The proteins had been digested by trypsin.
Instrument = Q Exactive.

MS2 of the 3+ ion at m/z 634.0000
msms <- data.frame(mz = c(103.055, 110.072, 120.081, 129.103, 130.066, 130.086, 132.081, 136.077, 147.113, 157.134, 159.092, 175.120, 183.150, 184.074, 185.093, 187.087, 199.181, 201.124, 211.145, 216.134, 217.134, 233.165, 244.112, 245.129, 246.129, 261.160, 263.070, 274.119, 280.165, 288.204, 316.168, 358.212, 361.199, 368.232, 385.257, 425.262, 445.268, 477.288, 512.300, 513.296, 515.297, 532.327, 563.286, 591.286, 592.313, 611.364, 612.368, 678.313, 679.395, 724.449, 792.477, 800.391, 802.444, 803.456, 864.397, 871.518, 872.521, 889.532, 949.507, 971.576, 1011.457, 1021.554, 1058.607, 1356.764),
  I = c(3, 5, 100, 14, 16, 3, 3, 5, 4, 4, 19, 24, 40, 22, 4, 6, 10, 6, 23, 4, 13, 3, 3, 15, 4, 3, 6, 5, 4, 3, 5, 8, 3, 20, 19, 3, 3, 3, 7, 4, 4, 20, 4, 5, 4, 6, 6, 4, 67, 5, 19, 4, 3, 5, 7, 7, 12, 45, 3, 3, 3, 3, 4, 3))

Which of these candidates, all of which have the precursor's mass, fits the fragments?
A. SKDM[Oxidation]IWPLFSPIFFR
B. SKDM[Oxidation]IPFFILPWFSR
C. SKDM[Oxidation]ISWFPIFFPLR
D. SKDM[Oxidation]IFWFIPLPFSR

(C)
The b and y ions that match come to 4 for A, 3 for B, 13 for C and 3 for D.

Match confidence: 99%
What each peak is:
imm. F 120.081
y5 679.395
y7 889.532
PI-CO internal 183.150
y1 175.120
PI internal 211.145
y3-NH3 368.232
y4 532.327
imm. W 159.092
y6 792.477
y3 385.257
FP internal 245.129
FP-CO internal 217.134
FPI internal 358.212
b7 864.397
DM[Oxidation] internal 263.070
IS internal 201.124
SW internal 274.119
b5 591.286
b6 678.313
b7-CH4SO 800.391
y4-NH3 515.297
a5 563.286
b2 216.134
IF internal 261.160
y2 288.204
b8 1011.457
y7++ 445.268
IF-CO internal 233.165